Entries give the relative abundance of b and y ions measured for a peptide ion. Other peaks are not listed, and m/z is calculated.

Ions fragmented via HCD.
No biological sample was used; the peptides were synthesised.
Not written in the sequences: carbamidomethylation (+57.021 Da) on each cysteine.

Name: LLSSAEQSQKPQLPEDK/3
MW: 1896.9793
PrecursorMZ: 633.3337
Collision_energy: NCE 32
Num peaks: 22
147.113 21 y1
227.175 42 b2
262.140 21 y2
314.207 4 b3
391.182 4 y3
477.766 1 y8++
488.235 82 y4
585.312 7 y10++
601.319 21 y5
649.341 8 y11++
713.862 14 y12++
729.378 4 y6
749.381 17 y13++
792.897 21 y14++
826.430 52 y7
836.413 100 y15++
876.444 1 b16++
892.955 14 y16++
954.525 13 y8
1082.584 4 y9
1169.616 11 y10
1297.675 4 y11

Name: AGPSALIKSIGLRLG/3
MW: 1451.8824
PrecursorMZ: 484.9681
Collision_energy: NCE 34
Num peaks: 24
129.066 19 b2
189.123 2 y2
226.119 2 b3
313.151 5 b4
314.711 2 y6++
345.224 6 y3
384.188 2 b5
422.274 26 y8++
458.309 9 y4
478.816 10 y9++
497.272 3 b6
515.330 95 y5
535.358 17 y10++
570.877 30 y11++
614.393 73 y12++
628.414 32 y6
662.919 28 y13++
691.430 23 y14++
715.446 100 y7
843.541 56 y8
956.625 22 y9
1069.709 6 y10
1140.746 2 y11
1227.778 3 y12

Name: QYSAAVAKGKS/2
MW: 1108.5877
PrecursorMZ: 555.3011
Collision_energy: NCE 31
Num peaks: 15
234.145 6 y2
291.166 27 y3
292.129 33 b2
330.706 9 y7++
366.224 9 y8++
379.161 9 b3
409.740 12 y9++
419.261 27 y4
490.298 58 y5
502.780 9 b10++
589.367 55 y6
660.404 58 y7
731.441 21 y8
818.473 100 y9
981.536 9 y10

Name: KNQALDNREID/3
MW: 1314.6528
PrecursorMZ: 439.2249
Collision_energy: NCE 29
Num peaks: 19
134.045 77 y1
186.106 3 b3++
221.624 3 b4++
243.145 6 b2
247.129 9 y2
278.166 2 b5++
335.680 4 b6++
371.204 25 b3
442.241 86 b4
470.752 10 b8++
532.273 7 y4
535.273 100 b9++
555.325 11 b5
591.815 31 b10++
646.315 39 y5
670.352 7 b6
761.342 73 y6
874.427 6 y7
940.496 3 b8

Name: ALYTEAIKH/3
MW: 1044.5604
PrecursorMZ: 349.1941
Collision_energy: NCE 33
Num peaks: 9
156.077 100 y1
185.128 7 b2
284.172 24 y2
349.695 4 y6++
397.256 6 y3
431.227 2 y7++
468.293 17 y4
597.336 12 y5
698.383 15 y6

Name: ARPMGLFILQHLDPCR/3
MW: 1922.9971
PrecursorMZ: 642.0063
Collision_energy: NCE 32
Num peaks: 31
175.119 11 y1
228.146 7 b2
313.676 1 b6++
387.210 8 b7++
399.190 23 y6++
432.202 100 y3
443.752 8 b8++
456.239 1 b4
463.219 2 y7++
500.294 5 b9++
513.260 2 b5
519.761 4 y8++
547.229 18 y4
564.323 1 b10++
576.303 2 y9++
626.344 18 b6
632.853 13 b11++
660.313 25 y5
689.395 4 b12++
734.890 1 y12++
746.908 35 b13++
773.413 39 b7
797.372 35 y6
848.937 5 y14++
875.450 1 b15++
886.497 31 b8
925.431 14 y7
999.581 18 b9
1038.515 9 y8
1127.639 30 b10
1151.599 2 y9

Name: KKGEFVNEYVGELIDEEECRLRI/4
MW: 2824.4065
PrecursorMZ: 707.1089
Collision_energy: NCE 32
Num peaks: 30
129.102 7 b2++
132.102 1 y1
257.197 2 b2
288.203 1 y2
345.203 1 b6++
359.213 1 y5++
402.224 2 b7++
423.734 1 y6++
443.261 2 b4
466.745 8 b8++
488.256 4 y7++
548.277 8 b9++
552.777 19 y8++
590.330 4 b5
597.811 4 b10++
610.290 15 y9++
666.832 22 y10++
689.398 7 b6
690.843 1 b12++
717.419 1 y5
723.375 19 y11++
787.896 11 y12++
803.441 4 b7
816.406 100 y13++
865.941 36 y14++
932.484 7 b8
947.472 10 y15++
1011.994 3 y16++
1069.015 2 y17++
1095.547 5 b9

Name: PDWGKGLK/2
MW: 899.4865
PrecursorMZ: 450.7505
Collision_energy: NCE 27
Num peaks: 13
147.113 41 y1
213.087 63 b2
260.197 3 y2
317.218 14 y3
344.711 3 y6++
399.166 9 b3
402.224 5 y7++
445.313 4 y4
502.335 32 y5
584.283 5 b5
688.414 100 y6
754.388 15 b7
803.441 94 y7